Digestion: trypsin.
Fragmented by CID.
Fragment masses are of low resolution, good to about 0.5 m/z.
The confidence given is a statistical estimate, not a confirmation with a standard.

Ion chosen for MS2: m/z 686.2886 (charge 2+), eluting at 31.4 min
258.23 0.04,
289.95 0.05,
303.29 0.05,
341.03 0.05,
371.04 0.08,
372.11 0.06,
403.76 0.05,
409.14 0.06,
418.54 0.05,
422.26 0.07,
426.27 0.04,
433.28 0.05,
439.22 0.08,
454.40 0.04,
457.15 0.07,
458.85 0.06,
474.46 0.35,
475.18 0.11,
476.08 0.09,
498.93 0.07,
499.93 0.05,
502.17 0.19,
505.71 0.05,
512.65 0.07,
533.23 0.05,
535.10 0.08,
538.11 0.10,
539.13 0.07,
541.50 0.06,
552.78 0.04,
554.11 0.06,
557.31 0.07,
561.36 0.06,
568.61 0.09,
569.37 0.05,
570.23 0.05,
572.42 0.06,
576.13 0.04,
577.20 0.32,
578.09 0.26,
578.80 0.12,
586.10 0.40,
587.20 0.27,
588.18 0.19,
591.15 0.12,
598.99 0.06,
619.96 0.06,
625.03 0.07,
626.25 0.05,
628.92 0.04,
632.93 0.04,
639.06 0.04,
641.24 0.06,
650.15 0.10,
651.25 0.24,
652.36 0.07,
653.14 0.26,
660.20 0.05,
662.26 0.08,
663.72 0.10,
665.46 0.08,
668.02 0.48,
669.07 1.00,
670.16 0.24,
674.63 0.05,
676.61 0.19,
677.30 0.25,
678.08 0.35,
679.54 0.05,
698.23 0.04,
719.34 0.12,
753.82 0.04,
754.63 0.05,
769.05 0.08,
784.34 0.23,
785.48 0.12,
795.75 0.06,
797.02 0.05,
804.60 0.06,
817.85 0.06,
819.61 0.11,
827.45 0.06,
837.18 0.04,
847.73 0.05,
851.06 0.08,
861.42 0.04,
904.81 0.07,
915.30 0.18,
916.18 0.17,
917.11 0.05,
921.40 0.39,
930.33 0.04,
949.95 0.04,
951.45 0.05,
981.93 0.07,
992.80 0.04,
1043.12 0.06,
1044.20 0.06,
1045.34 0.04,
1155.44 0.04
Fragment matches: y4 at 538.11 | y5 +D at 653.14 | y6 +M at 784.34 | y7 +M at 915.30 | y9++ +QQ at 586.10 | b4 at 457.15 | b6 +MM at 719.34 | y9-H2O++ at 577.20 | b4-H2O at 439.22 | b5-H2O at 570.23 | precursor-H2O++ at 677.30 | precursor-NH3++ at 678.08 | y6 13C at 785.48
Best candidate: TVQQMMDTM[Oxidation]DR
Reliability: confident
Modifications: oxidation on M9; Molecular formula: C52H90N16O21S3; Calculated monoisotopic mass: 1370.5629 Da; Bond coverage: 5 of 10; Observed mass: 1370.563 Da